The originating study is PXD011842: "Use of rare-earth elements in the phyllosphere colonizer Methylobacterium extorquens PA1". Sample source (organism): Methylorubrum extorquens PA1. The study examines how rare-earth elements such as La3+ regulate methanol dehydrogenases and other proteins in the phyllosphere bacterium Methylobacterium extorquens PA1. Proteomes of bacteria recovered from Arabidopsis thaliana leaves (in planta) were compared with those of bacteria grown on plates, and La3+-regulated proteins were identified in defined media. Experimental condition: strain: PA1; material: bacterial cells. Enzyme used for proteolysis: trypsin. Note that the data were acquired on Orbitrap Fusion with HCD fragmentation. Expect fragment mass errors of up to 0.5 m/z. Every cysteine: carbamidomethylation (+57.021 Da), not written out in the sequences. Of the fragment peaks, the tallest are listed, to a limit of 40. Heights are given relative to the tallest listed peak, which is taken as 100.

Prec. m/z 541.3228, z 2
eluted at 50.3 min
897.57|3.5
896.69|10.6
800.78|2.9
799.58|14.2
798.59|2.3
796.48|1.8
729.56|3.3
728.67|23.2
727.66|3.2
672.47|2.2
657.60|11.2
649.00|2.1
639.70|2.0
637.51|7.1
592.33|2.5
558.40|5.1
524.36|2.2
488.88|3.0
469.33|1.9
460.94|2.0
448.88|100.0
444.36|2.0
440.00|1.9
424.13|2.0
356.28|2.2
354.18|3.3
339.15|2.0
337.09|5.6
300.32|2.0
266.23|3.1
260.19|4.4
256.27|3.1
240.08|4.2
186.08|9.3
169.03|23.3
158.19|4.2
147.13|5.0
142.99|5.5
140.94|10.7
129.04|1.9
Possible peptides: {"ANPAAVNALLK": "confident"}
Elemental formula: C48H84N14O14
Calculated monoisotopic mass: 1080.6291 Da
Intensity explained: 78%
Bond coverage: 8 of 10
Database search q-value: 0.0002
Precursor neutral mass: 1080.631 Da
Peaks accounted for: 147.13 -> y(1) | 260.19 -> y(2) | 444.36 -> y(4) | 558.40 -> y(5) | 657.60 -> y(6) | 728.67 -> y(7) | 799.58 -> y(8) | 896.69 -> y(9) | 448.88 -> y(9)(2+) | 186.08 -> b(2) | 354.18 -> b(4) | 524.36 -> b(6) | 356.28 -> y(3)-NH3 | 169.03 -> b(2)-NH3 | 266.23 -> b(3)-NH3 | 337.09 -> b(4)-NH3 | 158.19 -> a(2) | 729.56 -> y(7)+i | 897.57 -> y(9)+i